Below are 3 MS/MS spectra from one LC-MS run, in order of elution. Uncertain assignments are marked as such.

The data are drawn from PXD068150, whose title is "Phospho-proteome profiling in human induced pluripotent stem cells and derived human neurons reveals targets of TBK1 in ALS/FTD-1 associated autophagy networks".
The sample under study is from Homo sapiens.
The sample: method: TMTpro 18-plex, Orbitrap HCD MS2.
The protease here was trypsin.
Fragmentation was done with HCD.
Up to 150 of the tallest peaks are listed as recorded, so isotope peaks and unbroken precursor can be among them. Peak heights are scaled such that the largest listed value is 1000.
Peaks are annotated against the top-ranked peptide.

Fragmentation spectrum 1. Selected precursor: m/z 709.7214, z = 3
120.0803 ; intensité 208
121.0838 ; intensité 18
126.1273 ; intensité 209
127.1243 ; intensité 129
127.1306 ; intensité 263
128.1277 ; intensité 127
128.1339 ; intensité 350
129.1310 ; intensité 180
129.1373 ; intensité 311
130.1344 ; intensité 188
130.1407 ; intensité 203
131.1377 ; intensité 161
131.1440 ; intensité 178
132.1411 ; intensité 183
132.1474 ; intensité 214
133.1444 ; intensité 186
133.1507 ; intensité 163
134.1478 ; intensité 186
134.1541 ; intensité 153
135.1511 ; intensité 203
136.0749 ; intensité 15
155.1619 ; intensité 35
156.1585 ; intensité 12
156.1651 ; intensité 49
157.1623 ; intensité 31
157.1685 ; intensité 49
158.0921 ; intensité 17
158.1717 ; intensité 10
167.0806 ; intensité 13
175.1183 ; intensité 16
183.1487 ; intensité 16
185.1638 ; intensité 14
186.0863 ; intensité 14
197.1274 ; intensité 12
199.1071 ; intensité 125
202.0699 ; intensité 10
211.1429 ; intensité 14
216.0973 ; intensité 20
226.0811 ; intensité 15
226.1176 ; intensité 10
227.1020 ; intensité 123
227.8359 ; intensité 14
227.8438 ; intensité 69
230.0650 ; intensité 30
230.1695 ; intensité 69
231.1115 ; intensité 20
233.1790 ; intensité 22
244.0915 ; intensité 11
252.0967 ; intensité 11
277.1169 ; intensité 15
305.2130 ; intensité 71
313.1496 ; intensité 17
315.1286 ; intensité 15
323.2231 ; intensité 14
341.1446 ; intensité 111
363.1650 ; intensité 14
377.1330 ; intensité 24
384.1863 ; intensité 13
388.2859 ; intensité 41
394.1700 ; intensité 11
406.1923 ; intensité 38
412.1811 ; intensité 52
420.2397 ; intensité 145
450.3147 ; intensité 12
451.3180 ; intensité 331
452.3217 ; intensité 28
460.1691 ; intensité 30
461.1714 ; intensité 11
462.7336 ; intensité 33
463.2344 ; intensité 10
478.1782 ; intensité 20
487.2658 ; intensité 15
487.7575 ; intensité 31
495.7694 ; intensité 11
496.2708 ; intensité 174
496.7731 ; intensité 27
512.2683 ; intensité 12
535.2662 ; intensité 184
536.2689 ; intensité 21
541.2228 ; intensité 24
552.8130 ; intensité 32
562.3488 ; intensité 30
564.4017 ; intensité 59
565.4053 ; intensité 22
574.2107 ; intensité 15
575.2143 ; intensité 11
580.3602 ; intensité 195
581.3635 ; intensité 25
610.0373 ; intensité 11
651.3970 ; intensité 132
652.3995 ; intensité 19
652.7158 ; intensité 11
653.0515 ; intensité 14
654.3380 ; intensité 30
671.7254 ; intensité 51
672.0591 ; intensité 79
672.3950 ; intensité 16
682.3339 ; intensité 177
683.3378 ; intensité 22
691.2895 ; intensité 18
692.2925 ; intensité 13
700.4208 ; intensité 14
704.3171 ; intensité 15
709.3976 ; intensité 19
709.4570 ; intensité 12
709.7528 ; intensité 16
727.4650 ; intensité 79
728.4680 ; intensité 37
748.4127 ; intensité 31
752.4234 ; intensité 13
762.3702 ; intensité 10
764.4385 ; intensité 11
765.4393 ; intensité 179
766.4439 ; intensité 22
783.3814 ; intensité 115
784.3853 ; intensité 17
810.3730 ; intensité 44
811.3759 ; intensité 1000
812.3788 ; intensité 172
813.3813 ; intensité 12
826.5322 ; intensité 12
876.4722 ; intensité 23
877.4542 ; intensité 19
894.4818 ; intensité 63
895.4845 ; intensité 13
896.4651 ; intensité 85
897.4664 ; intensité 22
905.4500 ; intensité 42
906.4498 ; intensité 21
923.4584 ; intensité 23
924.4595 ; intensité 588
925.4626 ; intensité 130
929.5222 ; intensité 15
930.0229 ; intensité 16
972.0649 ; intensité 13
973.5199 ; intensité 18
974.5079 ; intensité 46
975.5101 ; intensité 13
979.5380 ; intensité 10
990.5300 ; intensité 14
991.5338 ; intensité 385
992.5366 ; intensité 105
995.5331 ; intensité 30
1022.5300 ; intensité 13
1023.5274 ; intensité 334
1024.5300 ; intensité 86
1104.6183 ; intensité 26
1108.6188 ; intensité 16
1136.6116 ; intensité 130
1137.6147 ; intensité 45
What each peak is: b4 811.38, b5 924.46, y6 991.53, reporter ion 128.13, b6 1023.53, y1 451.32, reporter ion 129.14, reporter ion 127.13, reporter ion 132.15, reporter ion 126.13, immonium F 120.08, reporter ion 130.14, reporter ion 135.15, y2 580.36, reporter ion 130.13, reporter ion 134.15, reporter ion 133.14, b2 535.27, reporter ion 132.14, reporter ion 129.13, y4 765.44, reporter ion 131.14, b3 682.33, y6++ 496.27, b4 isotope 812.38, reporter ion 133.15, reporter ion 131.14, reporter ion 134.15, b1 420.24, y3 651.40, b7 1136.61, b5 isotope 925.46, reporter ion 127.12, reporter ion 128.13, PE-CO internal 199.11, PE internal 227.10, a4 783.38, PEN internal 341.14, y6 isotope 992.54, b6 isotope 1024.53, a5 896.47, intact tag 305.21, y5 894.48, PENA internal 412.18, y6-NH3 974.51, b7 isotope 1137.61, y7++ 552.81, y6-NH3++ 487.76, y4-NH3 748.41, y2-H2O 562.35, a3 654.34, a6 995.53, y1 isotope 452.32, y6++ isotope 496.77, y7 1104.62, y2 isotope 581.36, PENAE internal 541.22, y5-H2O 876.47, a5 isotope 897.47, b3 isotope 683.34, y4 isotope 766.44, b2 isotope 536.27, EN-CO internal 216.10, y5-NH3 877.45, y3 isotope 652.40, immonium F isotope 121.08, y6-H2O 973.52, NA-CO internal 158.09, a4 isotope 784.39, a7 1108.62, LP-CO internal 183.15, y6-H2O++ 487.27, EN-H2O internal 226.08, FE internal 277.12, ENA internal 315.13, NA internal 186.09, LP internal 211.14, y5 isotope 895.48, y6-NH3 isotope 975.51, b4 2nd isotope 813.38, EN internal 244.09
Shortlist:
#1 [TMTpro]-N[Deamidated]DFEIVLPENAEK[TMTpro]: 99%
Matched intensity: 86%; Observed mass: 2126.142 Da

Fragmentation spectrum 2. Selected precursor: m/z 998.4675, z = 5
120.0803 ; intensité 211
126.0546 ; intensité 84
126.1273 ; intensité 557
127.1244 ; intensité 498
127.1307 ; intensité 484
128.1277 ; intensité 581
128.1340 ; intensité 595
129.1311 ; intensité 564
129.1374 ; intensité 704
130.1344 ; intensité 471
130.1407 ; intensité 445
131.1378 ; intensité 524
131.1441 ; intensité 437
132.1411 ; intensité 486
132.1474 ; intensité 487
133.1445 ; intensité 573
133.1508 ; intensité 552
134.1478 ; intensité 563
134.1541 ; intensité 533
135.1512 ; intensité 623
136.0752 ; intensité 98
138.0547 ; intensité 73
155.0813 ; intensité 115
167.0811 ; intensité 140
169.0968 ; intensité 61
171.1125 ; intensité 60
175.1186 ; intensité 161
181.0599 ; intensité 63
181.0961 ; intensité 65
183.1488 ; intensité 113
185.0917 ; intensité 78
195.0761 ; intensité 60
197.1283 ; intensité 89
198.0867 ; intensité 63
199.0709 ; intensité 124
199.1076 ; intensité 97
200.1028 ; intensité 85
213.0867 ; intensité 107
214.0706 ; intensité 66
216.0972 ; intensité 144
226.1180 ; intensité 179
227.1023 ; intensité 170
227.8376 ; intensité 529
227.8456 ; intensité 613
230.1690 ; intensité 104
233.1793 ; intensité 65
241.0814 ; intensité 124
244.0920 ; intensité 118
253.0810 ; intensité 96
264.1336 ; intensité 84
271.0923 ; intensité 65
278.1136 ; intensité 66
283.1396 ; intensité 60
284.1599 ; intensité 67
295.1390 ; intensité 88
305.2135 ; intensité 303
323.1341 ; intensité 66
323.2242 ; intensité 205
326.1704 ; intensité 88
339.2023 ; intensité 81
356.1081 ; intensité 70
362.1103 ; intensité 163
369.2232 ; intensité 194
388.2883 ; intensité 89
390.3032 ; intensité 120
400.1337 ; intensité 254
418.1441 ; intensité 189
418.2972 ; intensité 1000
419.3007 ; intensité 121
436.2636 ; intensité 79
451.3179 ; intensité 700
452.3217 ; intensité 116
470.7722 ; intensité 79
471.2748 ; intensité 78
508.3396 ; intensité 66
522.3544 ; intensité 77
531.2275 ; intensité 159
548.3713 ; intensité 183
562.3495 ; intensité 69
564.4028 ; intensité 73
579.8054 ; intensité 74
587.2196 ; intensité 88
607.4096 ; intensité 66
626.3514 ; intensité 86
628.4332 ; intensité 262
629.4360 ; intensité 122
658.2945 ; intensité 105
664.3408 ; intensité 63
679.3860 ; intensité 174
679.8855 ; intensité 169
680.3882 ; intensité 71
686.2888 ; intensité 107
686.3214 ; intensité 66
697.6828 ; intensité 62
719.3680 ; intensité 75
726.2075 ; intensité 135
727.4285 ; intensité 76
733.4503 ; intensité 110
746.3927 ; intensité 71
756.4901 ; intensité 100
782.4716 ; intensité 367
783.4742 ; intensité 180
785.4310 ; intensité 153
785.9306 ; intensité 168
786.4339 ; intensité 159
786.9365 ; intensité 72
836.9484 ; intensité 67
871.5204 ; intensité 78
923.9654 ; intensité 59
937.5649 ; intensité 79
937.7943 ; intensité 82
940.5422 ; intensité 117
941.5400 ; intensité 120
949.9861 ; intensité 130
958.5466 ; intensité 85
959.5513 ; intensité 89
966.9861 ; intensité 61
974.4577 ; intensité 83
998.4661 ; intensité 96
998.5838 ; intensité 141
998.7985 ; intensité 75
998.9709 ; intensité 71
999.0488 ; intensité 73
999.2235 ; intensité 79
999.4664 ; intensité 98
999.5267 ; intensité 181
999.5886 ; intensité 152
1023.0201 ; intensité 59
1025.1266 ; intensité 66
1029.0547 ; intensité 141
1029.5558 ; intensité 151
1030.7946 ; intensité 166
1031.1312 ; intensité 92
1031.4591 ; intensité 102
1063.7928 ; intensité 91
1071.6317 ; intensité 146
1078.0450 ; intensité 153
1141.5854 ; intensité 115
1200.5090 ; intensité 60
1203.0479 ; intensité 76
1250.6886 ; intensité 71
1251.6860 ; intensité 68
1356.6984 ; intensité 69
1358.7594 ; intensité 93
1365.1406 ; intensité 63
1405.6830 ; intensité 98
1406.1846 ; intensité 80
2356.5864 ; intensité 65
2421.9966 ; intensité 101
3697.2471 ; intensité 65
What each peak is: b1 418.30, reporter ion 129.14, y1 451.32, reporter ion 135.15, reporter ion 128.13, reporter ion 128.13, reporter ion 133.14, reporter ion 129.13, reporter ion 134.15, reporter ion 126.13, reporter ion 133.15, reporter ion 134.15, reporter ion 131.14, reporter ion 127.12, reporter ion 132.15, reporter ion 132.14, reporter ion 127.13, reporter ion 130.13, reporter ion 130.14, reporter ion 131.14, y4 782.47, intact tag 305.21, b3 628.43, immonium F 120.08, y4 isotope 783.47, PPS[Phospho] internal 362.11, b7 1071.63, b3 isotope 629.44, b1 isotope 419.30, a1 390.30, b6-H2O isotope 941.54, b6-H2O 940.54, y1 isotope 452.32, y7 1141.59, PPS[Phospho]PQV internal 686.29, b4 756.49, immonium Y 136.08, y10-NH3 1405.68, p^5 998.47, b6 isotope 959.55, PPS[Phospho]PQ internal 587.22, b6 958.55, PIQ internal 339.20, b5 871.52, y2 522.35, y19-NH3++ 1203.05, y22-NH3++ 1365.14
Shortlist:
#1 [TMTpro]-IPIQDSLSQAQTS[Phospho]QPPS[Phospho]PQVFS[Phospho]PGSSNSRPPSPM[Oxidation]DPYAK[TMTpro]: 20%
#2 [TMTpro]-IPIQDSLSQAQT[Phospho]SQPPS[Phospho]PQVFS[Phospho]PGSSNSRPPSPM[Oxidation]DPYAK[TMTpro]: 15%
#3 [TMTpro]-IPIQDSLSQAQTS[Phospho]QPPS[Phospho]PQVFSPGSSNSRPPS[Phospho]PM[Oxidation]DPYAK[TMTpro]: 10%
#4 [TMTpro]-IPIQDSLSQAQT[Phospho]SQPPS[Phospho]PQVFSPGSSNSRPPS[Phospho]PM[Oxidation]DPYAK[TMTpro]: 5%
Observed mass: 4987.301 Da

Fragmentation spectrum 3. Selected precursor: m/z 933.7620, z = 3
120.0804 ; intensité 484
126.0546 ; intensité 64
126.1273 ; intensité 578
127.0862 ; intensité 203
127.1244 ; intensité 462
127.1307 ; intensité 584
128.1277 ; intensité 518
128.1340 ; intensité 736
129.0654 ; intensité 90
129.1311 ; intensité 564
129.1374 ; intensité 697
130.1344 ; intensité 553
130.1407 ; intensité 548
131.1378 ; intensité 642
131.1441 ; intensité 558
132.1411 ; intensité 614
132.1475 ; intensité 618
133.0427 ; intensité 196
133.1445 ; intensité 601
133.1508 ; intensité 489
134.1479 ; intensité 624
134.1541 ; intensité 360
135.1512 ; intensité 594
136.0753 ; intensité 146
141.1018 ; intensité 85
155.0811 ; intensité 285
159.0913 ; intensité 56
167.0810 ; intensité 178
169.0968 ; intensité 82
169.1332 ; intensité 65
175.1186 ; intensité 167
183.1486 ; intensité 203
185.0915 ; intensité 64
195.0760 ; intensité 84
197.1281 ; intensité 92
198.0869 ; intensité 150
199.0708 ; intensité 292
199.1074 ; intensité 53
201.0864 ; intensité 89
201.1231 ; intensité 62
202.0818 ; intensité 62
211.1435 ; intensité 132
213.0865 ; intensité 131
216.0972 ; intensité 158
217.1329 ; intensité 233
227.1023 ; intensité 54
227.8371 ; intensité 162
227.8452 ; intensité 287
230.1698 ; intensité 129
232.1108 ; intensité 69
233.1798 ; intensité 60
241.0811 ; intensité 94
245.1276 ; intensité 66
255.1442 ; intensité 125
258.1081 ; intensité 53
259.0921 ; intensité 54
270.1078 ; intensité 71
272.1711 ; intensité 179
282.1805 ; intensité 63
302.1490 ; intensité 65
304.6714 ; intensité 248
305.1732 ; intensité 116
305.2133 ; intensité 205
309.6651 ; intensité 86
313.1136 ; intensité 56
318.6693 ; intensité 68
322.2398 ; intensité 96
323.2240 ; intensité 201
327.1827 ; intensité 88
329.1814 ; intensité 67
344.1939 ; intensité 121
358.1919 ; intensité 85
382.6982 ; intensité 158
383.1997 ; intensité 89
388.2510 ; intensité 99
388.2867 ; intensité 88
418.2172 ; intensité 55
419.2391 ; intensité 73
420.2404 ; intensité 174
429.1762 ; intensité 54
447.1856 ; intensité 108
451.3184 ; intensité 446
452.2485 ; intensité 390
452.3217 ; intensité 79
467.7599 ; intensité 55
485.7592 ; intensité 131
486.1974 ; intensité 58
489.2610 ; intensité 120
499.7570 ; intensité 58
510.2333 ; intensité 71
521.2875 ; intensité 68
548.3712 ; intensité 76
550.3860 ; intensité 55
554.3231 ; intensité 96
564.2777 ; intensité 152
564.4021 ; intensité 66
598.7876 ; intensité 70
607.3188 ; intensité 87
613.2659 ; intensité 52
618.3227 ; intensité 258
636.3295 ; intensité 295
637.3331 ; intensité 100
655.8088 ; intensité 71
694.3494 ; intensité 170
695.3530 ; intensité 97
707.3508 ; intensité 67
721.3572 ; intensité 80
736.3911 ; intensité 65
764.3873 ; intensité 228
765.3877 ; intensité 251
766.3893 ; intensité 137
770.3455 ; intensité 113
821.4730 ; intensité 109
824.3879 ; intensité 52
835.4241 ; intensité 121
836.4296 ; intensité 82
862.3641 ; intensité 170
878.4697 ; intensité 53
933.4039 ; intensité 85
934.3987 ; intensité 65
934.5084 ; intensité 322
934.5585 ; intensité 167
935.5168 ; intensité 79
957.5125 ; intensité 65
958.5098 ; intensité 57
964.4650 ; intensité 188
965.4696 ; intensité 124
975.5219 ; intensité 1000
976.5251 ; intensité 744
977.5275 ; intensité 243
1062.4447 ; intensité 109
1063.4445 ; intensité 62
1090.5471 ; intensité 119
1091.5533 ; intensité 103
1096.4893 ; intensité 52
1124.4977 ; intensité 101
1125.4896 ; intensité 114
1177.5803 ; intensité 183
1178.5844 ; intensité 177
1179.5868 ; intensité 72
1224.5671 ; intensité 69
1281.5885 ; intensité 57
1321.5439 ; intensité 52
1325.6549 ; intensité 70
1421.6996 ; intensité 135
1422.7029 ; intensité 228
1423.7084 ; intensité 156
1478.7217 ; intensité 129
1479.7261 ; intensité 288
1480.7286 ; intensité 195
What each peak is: y9 975.52, y9 isotope 976.53, reporter ion 128.13, reporter ion 129.14, reporter ion 131.14, reporter ion 134.15, reporter ion 132.15, reporter ion 132.14, reporter ion 133.14, reporter ion 135.15, reporter ion 127.13, reporter ion 126.13, reporter ion 129.13, reporter ion 131.14, reporter ion 130.13, reporter ion 130.14, reporter ion 128.13, reporter ion 133.15, immonium F 120.08, reporter ion 127.12, reporter ion 134.15, b3-H3PO4 636.33, y7 765.39, y9 2nd isotope 977.53, b4-H3PO4 764.39, y13 isotope 1422.70, intact tag 305.21, immonium C(cam) 133.04, b6-H3PO4 964.47, y11 1177.58, y2 272.17, y11 isotope 1178.58, b1 420.24, y6 694.35, b4 862.36, y1 175.12, y13 2nd isotope 1423.71, y7 isotope 766.39, y13 1421.70, y14 1478.72, y2-NH3 255.14, b6-H3PO4 isotope 965.47, b5-H3PO4 835.42, b2-H3PO4 489.26, y10 1090.55, b6 1062.44, PFSD internal 447.19, y10 isotope 1091.55, b7-H3PO4 1124.50, b3-H3PO4 isotope 637.33, y6 isotope 695.35, y5 607.32, b5-H3PO4 isotope 836.43, y3 419.24, y11 2nd isotope 1179.59, y9-H2O 957.51, GPF internal 302.15, PLA internal 282.18, b6 isotope 1063.44, y9-H2O isotope 958.51, y8 878.47, b8 1321.54
Shortlist:
#1 [TMTpro]-N[Deamidated]S[Phospho]FQAEC[Carbamidomethyl]VGPFSDPLASSTFPR: 90%
Matched intensity: 64%; Observed mass: 2798.264 Da